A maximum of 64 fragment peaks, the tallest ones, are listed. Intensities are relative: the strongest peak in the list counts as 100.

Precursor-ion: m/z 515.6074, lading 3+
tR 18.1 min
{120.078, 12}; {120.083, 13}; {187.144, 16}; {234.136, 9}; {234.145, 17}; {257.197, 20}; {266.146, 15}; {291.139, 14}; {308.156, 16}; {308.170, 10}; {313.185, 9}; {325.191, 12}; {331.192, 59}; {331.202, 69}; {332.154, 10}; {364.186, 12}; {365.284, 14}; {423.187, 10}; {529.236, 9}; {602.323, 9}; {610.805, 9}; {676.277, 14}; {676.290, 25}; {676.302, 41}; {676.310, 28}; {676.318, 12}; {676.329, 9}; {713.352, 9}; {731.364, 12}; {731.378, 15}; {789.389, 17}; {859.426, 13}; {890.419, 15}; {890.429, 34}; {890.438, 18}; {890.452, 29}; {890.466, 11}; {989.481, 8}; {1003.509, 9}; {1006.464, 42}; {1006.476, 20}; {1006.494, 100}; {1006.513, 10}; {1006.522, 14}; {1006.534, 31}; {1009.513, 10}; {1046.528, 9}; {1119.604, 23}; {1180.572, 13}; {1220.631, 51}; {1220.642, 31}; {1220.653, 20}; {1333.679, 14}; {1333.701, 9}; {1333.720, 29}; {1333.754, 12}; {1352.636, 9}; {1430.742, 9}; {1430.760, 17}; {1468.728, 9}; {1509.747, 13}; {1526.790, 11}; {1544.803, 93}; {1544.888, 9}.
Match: NPITIFQERDPSK
Reliability: high
PTMs: none; Formula: C68H109N19O22; Precursor error: +0.6 ppm; Intensity explained: 40%; Cleavages seen: 10 of 12; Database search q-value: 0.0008; From protein: Glyceraldehyde-3-phosphate dehydrogenase (GAPDH, P04406); Neutral mass: 1543.800 Da; Residues whose order the peaks leave open: R9-D10, S12-K13
Peaks accounted for: 120.083 = Imm-F, 234.145 = y2, 308.156 = b3-NH3, 313.185 = y3-H2O, 325.191 = b3, 331.202 = y3, 529.236 = internal QERD, 602.323 = y5, 610.805 = y10++, 713.352 = y6-H2O, 731.364 = y6, 859.426 = y7, 989.481 = y8-NH3, 1006.494 = y8, 1119.604 = y9, 1220.631 = y10, 1333.720 = y11, 1430.760 = y12, 1544.803 = prec

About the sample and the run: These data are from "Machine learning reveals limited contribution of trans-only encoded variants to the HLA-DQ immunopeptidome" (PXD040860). Species sampled: Homo sapiens. Experimental condition: run type: fraction series; strain: IHW09100; material: HLA-homozygous B lymphoblastoid cells; medium: RPMI with 15% fetal bovine serum and sodium pyruvate; extract: HLA-DQ-bound peptides (SPVL3 antibody affinity eluate); fraction: RP-HPLC fraction 21. Digestion protocol: none (no protease). Instrument of acquisition: TripleTOF 5600.